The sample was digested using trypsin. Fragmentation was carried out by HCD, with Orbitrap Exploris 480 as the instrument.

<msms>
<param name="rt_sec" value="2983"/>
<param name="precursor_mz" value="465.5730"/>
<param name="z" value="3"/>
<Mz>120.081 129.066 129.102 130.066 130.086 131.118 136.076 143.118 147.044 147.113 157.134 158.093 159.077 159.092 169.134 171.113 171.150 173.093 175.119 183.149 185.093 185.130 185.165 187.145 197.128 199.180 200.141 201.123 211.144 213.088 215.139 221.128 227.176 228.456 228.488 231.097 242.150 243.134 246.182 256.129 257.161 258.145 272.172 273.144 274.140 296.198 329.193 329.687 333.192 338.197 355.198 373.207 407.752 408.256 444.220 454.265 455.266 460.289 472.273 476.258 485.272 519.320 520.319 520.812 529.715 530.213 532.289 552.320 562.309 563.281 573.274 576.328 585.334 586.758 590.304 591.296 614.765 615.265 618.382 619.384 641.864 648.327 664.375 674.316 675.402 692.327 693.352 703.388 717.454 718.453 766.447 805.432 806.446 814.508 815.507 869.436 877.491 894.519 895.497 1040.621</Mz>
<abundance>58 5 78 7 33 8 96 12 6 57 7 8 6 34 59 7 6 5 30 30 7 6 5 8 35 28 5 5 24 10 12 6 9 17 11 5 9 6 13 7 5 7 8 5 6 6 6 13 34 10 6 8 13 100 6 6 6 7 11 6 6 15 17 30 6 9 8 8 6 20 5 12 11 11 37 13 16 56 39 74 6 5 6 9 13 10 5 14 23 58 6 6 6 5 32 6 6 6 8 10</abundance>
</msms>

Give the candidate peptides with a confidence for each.
ATRFNLETEWK
ID confidence: 99%

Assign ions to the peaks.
{"immonium F": 120.081, "y1-H2O": 129.102, "y1-NH3": 130.086, "y1": 147.113, "immonium W": 159.092, "b2": 173.093, "b3": 329.193, "y2": 333.192, "y3-H2O": 444.220, "b4": 476.258, "a5": 562.309, "y4": 563.281, "b5-NH3": 573.274, "b5": 590.304, "y5-H2O": 674.316, "y5": 692.327, "b6": 703.388}